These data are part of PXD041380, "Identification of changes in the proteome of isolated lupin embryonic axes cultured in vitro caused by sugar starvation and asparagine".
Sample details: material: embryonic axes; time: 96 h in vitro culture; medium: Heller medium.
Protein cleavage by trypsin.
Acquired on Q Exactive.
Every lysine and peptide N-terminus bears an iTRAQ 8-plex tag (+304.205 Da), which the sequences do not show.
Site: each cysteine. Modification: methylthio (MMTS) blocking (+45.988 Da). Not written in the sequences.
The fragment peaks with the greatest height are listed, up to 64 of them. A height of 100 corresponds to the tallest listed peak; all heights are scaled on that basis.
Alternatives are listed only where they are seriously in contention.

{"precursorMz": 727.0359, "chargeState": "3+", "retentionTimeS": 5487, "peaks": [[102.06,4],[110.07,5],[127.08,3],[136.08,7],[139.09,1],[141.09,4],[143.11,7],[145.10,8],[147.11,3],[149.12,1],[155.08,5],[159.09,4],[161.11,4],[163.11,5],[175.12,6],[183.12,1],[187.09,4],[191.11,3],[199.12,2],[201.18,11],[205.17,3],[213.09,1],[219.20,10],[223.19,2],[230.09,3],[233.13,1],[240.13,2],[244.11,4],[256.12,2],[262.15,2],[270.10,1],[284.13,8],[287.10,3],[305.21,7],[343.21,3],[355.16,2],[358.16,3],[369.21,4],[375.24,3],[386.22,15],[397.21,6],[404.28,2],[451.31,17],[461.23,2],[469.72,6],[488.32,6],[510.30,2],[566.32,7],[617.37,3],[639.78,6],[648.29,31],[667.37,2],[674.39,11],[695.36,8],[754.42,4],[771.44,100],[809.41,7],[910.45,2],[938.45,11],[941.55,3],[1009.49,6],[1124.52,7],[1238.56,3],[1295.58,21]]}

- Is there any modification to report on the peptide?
  No modification to report.

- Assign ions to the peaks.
  y1 (175.12), y2 (262.15), y3 (375.24), y4 (488.32), y5 (617.37), y6 (674.39), y7 (771.44), y7²⁺ (386.22), y9 (941.55), b2 (566.32), b3 (695.36), b4 (809.41), b5 (938.45), b6 (1009.49), b7 (1124.52), b8 (1238.56), b9 (1295.58), y7-NH3 (754.42), a3 (667.37), int. PG (155.08), int. PGE (284.13), int. DNG (287.10), int. IPGE (397.21), int. PGEII (510.30), tag ion (305.21)

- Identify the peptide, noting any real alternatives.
  FNENEADNGIPGEIISR (confidence 99%)

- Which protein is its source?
  Urease (Lalb_Chr19g0126761, A0A6A4NN80, Lupinus albus), residues 124 to 140.